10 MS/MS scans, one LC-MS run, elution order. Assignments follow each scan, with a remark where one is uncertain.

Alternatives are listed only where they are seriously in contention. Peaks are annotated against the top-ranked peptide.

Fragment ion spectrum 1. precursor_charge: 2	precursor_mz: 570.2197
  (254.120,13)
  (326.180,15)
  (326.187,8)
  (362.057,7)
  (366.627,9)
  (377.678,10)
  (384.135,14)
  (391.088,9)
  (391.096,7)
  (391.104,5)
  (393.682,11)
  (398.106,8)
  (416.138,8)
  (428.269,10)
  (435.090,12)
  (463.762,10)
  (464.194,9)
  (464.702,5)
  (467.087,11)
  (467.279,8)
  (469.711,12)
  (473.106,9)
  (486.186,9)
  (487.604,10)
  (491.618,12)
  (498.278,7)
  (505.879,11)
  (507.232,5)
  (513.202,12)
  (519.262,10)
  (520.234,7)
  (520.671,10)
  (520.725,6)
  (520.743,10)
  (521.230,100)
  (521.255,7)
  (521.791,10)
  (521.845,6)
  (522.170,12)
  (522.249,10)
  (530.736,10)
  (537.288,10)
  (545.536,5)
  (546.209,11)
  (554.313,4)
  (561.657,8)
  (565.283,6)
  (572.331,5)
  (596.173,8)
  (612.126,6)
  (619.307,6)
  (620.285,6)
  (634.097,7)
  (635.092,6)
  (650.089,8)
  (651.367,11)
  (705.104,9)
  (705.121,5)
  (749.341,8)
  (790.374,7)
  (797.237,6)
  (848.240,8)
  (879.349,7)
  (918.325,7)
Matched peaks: precursor-98^2 = 521.23, y6-98 = 651.37, y3 = 428.27, b3 = 391.09, y6-98^2 = 326.19, y6 = 749.34, y5-98 = 554.31
Shortlist:
1) DC(cam)DPGS(ph)PRR: 0.90

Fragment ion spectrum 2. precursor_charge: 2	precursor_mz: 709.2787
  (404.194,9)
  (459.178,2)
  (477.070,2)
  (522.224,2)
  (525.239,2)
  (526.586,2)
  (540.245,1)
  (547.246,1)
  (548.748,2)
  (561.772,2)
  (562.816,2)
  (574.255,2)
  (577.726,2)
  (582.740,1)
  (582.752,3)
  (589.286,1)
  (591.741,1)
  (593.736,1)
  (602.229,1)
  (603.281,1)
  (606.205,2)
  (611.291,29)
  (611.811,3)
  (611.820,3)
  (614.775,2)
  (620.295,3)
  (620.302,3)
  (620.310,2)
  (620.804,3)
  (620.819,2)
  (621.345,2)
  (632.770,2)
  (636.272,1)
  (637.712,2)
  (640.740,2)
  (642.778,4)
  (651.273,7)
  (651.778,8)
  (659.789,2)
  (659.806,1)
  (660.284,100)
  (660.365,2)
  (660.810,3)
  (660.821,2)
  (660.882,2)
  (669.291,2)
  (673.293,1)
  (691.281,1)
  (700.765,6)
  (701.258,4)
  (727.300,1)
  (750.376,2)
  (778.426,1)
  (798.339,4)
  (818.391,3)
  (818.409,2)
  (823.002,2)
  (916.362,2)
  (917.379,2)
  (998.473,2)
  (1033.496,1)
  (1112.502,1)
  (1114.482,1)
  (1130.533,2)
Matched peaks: precursor-98^2 = 660.28, y3 = 404.19, precursor-17^2 = 700.77, y6 = 798.34, b8-98 = 916.36, b5-98 = 522.22, y10^2 = 640.74, y10-98^2 = 591.74, y5 = 727.30
Shortlist:
1) HS(ph)DSIARS(ph)PC(cam)K: 0.80
2) HSDS(ph)IARS(ph)PC(cam)K: 0.10

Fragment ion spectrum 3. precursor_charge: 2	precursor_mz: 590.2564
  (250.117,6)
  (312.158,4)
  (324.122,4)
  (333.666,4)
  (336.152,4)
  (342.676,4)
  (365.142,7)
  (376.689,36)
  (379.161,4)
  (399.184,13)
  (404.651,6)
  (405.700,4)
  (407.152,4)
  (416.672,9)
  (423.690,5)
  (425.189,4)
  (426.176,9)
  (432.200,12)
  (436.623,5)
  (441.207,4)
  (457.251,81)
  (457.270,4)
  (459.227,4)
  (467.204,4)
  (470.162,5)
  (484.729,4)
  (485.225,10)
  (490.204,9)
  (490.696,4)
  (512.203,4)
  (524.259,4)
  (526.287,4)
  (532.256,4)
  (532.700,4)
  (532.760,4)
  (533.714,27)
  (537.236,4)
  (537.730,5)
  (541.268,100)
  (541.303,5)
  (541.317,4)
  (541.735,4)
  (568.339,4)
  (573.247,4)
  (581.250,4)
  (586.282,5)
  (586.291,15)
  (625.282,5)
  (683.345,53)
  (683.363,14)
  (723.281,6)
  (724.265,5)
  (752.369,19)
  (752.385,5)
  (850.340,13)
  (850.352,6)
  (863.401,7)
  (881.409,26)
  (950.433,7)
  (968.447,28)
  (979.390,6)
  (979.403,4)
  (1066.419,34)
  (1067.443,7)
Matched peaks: precursor-98^2 = 541.27, y4 = 457.25, y6 = 683.35, y7-98^2 = 376.69, y9 = 1066.42, y9-98 = 968.45, y9^2 = 533.71, y8-98 = 881.41, y7-98 = 752.37, y5 = 586.29, y7 = 850.34, b4-98 = 399.18, y8^2 = 490.20, y7-18^2 = 416.67, y8 = 979.39, b6-98 = 625.28, y6-17^2 = 333.67, y8-98^2 = 441.21, b3-18 = 312.16, precursor-18^2 = 581.25, y9-98^2 = 484.73
Shortlist:
1) ISES(ph)PEPGQR: 0.99

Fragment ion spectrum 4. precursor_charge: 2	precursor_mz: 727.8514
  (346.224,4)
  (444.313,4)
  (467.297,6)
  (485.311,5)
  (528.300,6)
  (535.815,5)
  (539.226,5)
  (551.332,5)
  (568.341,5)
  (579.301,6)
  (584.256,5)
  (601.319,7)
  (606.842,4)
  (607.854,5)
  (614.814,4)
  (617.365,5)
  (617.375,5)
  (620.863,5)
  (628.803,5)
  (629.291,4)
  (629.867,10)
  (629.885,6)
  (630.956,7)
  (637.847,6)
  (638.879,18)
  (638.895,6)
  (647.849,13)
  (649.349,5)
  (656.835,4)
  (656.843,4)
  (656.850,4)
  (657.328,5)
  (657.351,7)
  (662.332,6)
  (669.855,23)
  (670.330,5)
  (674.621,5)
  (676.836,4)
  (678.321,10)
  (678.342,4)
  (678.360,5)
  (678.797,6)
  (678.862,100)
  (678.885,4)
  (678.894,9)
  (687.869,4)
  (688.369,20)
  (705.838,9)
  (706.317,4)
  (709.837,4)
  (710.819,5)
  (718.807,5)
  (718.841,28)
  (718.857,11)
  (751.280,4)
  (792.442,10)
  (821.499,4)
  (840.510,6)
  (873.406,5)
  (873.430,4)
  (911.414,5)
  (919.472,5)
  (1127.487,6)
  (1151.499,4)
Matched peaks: precursor-98^2 = 678.86, precursor-18^2 = 718.84, y4-18 = 467.30, y4 = 485.31, y7 = 919.47, y9^2 = 628.80, y5-98 = 568.34, y7-98 = 821.50
Shortlist:
1) TPRT(ph)PRT(ph)PQLK: 0.65
2) T(ph)PRTPRT(ph)PQLK: 0.25

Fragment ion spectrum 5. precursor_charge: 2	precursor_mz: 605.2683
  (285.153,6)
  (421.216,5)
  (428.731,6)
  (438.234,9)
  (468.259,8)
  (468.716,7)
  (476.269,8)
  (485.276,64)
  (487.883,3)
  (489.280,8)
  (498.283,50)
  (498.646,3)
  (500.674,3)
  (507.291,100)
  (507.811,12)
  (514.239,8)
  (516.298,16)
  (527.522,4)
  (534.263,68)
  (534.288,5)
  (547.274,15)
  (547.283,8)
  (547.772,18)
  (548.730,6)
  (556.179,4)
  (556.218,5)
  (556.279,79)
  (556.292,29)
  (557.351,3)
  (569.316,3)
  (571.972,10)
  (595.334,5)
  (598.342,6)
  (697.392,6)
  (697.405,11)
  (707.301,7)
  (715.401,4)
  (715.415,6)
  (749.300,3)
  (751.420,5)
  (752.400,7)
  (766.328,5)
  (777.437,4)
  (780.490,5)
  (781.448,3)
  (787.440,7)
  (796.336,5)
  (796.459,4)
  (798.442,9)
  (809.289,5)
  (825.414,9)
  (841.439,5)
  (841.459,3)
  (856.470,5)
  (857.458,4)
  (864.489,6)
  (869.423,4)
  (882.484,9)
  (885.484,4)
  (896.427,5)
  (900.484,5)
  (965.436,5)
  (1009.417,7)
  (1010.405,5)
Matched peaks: precursor-98^2 = 556.28, b7-18 = 697.41, b8-98 = 798.44, y8 = 1009.42, y9^2 = 548.73, b7 = 715.42, b8 = 896.43, y6 = 809.29, b5 = 557.35
Shortlist:
1) LSSLRAST(ph)S(ph)K: 0.75
2) LSSLRAS(ph)TS(ph)K: 0.20

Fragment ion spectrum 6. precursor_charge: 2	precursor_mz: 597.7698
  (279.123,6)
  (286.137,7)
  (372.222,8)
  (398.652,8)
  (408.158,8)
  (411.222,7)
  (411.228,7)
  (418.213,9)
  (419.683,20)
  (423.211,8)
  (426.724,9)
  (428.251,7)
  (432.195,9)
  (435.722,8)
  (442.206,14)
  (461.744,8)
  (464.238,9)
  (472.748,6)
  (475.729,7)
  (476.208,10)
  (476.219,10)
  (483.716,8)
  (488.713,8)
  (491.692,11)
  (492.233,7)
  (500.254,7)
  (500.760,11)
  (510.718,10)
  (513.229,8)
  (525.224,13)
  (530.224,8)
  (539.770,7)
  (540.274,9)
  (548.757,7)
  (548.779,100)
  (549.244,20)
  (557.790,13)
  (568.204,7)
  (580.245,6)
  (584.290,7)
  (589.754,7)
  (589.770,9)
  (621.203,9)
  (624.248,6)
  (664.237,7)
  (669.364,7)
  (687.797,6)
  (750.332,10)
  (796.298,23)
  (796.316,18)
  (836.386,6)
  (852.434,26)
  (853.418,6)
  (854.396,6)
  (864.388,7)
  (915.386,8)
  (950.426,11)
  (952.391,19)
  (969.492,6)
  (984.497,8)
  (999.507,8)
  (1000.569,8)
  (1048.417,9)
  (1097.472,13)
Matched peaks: precursor-98^2 = 548.78, y8-98 = 852.43, y9^2 = 549.24, y9 = 1097.47, y8 = 950.43, y7^2 = 432.20, y8-98^2 = 426.72, b9 = 1048.42, y9-98 = 999.51, y9-98^2 = 500.25, y4-17 = 428.25, b9-98^2 = 475.73
Shortlist:
1) PFSNS(ph)HNALK: 0.45
2) PFS(ph)NSHNALK: 0.45

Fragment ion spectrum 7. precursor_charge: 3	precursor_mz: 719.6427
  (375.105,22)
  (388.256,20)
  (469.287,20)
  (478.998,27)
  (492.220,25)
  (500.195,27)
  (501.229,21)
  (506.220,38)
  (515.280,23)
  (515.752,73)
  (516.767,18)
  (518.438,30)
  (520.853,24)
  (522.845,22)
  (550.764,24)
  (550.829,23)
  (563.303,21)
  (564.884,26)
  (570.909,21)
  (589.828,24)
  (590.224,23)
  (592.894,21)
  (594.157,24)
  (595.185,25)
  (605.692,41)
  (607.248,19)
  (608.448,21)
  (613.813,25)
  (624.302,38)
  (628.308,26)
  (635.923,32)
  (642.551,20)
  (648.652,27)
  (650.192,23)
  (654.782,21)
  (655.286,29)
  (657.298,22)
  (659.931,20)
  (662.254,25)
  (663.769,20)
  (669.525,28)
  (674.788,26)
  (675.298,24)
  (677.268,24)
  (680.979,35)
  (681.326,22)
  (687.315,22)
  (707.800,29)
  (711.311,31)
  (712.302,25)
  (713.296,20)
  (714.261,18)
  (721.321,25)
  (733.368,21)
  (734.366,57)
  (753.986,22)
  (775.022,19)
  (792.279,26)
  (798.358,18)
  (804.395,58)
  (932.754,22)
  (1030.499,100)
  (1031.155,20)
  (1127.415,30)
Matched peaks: y9 = 1030.50, y9^2 = 515.75, y7 = 804.40, b10 = 1127.42, y11^2 = 628.31, b12^2 = 677.27, y6 = 733.37
Shortlist:
1) KSS(ph)PPASS(ph)PQPEAPTSSWR: 0.30
2) KSSPPAS(ph)S(ph)PQPEAPTSSWR: 0.10
3) KS(ph)SPPASS(ph)PQPEAPTSSWR: 0.10
4) KSS(ph)PPAS(ph)SPQPEAPTSSWR: 0.05
5) anything else: 0.45

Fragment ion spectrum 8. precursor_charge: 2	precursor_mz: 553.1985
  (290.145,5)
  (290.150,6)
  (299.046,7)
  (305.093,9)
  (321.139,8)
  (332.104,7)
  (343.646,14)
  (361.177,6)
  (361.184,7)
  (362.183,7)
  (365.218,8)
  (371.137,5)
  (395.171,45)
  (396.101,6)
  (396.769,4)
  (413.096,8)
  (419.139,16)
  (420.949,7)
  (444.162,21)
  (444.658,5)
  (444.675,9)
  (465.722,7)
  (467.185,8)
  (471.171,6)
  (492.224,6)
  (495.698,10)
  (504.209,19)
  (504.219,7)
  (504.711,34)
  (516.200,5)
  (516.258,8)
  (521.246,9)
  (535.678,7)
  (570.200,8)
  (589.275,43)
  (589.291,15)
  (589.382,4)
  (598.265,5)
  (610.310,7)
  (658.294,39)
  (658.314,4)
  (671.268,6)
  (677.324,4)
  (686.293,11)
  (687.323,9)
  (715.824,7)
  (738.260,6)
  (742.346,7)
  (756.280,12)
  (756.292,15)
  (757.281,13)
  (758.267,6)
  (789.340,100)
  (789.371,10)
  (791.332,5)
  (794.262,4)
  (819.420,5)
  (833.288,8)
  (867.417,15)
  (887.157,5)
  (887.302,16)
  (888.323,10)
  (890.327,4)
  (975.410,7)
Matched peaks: y7-98 = 789.34, y7-98^2 = 395.17, y5 = 589.28, y6-98 = 658.29, y7^2 = 444.16, precursor-98^2 = 504.21, y7 = 887.30, b4-98 = 419.14, y6 = 756.28, b8-98 = 833.29, int(MS(ph)) = 299.05, y3 = 361.18, b3-18 = 332.10, y6-18 = 738.26, y4 = 492.22, int(MS(ph)P) = 396.10, b5-98 = 516.20, y2 = 290.15
Shortlist:
1) SMMS(ph)PMADR: 0.99

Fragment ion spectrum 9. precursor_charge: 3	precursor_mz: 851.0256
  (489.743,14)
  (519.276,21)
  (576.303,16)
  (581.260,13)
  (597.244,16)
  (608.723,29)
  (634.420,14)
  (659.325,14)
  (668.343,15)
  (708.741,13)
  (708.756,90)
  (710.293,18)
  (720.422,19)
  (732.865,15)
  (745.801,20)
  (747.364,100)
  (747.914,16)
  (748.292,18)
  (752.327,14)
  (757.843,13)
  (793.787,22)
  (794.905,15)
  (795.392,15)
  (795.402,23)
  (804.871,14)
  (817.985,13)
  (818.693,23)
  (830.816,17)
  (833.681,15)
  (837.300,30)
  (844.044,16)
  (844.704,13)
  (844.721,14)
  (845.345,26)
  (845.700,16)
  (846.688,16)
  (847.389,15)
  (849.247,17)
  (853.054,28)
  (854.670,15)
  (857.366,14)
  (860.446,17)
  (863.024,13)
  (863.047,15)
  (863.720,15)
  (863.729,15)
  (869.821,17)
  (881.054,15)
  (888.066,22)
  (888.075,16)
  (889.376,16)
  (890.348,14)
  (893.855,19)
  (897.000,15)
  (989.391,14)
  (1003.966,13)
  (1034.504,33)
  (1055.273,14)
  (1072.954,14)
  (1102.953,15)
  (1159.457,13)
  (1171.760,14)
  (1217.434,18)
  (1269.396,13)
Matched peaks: y8 = 747.36, b12^2 = 708.76, y11 = 1034.50, b15-18^2 = 837.30, b10^2 = 608.72, precursor-17^3 = 845.35, y17^2 iso1 = 795.40, b14-18^2 = 793.79, y5 = 519.28, b16-18^2 = 893.86, b13-98^2 = 710.29, y9 = 860.45, y6 = 576.30, y17^2 = 794.91, y14-18^2 = 659.33, b22^2 = 1159.46
Shortlist:
1) RQSS(ph)PS(ph)C(cam)GPVAETSSIGNGDGISK: 0.35
2) RQS(ph)S(ph)PSC(cam)GPVAETSSIGNGDGISK: 0.30
3) RQS(ph)SPS(ph)C(cam)GPVAETSSIGNGDGISK: 0.10
4) RQSS(ph)PSC(cam)GPVAET(ph)SSIGNGDGISK: 0.05
5) anything else: 0.20

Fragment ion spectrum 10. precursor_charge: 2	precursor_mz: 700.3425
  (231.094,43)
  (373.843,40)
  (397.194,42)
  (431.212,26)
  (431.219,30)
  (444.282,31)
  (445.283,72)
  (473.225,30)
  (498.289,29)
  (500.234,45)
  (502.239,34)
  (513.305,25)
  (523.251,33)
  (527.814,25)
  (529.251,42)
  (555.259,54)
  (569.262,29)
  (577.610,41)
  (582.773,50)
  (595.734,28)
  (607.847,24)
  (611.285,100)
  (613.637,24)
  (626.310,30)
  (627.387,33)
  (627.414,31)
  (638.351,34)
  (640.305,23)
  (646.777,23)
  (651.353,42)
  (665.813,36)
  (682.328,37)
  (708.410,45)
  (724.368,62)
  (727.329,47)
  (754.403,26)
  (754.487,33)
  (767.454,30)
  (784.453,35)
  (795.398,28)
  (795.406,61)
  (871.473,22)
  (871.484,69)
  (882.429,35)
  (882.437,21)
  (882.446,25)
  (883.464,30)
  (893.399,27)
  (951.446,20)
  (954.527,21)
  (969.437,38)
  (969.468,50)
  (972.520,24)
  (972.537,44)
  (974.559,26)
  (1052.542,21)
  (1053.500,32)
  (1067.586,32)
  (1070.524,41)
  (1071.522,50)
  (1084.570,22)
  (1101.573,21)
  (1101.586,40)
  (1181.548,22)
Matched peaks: y5 = 611.29, y9-98 = 871.48, y6 = 724.37, y10 iso1 = 1071.52, y9 = 969.47, b5-18 = 500.23, y10-98 = 972.54, precursor-98^2 = 651.35, y10 = 1070.52, y8-98 = 784.45, y10-17 = 1053.50, y4 = 444.28, y7 = 795.40, b4 = 431.21, y5-98 = 513.31, y12-98^2 = 607.85, y11-18 = 1181.55, y8 = 882.44, y11-98 = 1101.57, y9-18 = 951.45
Shortlist:
1) SLETSSALS(ph)PSLK: 0.95

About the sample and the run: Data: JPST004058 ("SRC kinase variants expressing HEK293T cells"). Sample from Homo sapiens. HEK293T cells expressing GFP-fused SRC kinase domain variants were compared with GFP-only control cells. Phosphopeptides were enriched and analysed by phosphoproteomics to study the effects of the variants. Sample conditions: strain: HEK293T; material: cell lysate; extract: TiO2 phosphopeptide enrichment. Proteins were digested with trypsin.